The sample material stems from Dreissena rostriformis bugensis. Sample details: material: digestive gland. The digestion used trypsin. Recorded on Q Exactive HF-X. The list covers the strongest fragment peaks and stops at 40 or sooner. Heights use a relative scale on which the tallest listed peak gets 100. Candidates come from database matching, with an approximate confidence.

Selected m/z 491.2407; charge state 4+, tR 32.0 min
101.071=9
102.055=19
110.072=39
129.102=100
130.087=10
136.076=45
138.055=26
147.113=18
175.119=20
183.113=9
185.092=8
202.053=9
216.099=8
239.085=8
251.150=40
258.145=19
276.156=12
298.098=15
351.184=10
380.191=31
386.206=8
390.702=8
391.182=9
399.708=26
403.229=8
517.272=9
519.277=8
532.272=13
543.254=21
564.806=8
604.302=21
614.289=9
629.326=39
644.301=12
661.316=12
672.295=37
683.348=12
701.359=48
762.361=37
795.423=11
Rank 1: C[Carbamidomethyl]HDGSKPSQVAYLKDEK (fairly high)
Chemical formula: C83H132N24O29S | Cleavages seen: 6 of 16 | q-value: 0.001 | From protein: Coronin (DPMN_178952, A0A9D4EDQ1) | Observed mass: 1960.934 Da | Stretches of unproven order: C1-H2, D3-A11, Y12-L13
Assigned peaks: 101.071 Q immonium; 102.055 E immonium; 110.072 H immonium; 129.102 y1-H2O; 130.087 y1-NH3; 136.076 Y immonium; 147.113 y1; 258.145 y2-H2O; 276.156 y2; 298.098 b2; 386.206 int. SQVA; 391.182 y3; 519.277 y4; 795.423 y6